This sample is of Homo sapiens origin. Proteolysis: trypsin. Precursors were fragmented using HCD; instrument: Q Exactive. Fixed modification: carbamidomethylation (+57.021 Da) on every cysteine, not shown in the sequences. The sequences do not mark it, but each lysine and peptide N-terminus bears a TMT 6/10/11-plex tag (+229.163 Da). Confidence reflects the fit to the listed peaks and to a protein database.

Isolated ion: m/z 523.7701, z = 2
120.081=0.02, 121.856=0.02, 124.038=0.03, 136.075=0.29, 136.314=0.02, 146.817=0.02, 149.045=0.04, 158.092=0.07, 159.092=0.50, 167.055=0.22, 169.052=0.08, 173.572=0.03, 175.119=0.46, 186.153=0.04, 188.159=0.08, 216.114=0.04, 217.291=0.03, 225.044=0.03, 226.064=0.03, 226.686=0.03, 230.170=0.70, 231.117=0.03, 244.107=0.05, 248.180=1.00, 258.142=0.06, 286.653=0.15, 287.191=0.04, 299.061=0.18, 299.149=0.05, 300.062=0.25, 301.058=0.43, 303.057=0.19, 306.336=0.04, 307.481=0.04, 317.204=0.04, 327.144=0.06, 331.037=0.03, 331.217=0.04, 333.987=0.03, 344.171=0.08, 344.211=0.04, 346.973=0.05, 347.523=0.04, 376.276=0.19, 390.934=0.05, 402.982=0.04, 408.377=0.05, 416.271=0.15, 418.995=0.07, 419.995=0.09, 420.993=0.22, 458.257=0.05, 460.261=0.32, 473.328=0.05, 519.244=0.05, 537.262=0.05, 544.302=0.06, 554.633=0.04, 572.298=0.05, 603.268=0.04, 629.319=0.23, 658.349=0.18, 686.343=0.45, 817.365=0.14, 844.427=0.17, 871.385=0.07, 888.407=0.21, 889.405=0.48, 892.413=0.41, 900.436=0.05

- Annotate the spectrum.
  y1 +R (175.119) | b1 +G (287.191) | b2 +G (344.211) | b4 +GG (458.257) | b6 +GG (572.298) | b7 +G (629.319) | b8 +G (686.343) | y1-NH3 (158.092) | y2-NH3 (344.171) | a6 (544.302) | a8 (658.349) | immonium W (159.092) | cleaved tag (230.170)

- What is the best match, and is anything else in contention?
  1) GGGGGGGGWR (high)

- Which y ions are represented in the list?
  y1.

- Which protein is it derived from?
  Transformer-2 protein homolog beta (TRA2B, P62995), residues 242 to 251.

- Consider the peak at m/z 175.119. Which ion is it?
  It is y1 at m/z 175.119: the last residue (R), charge 1+.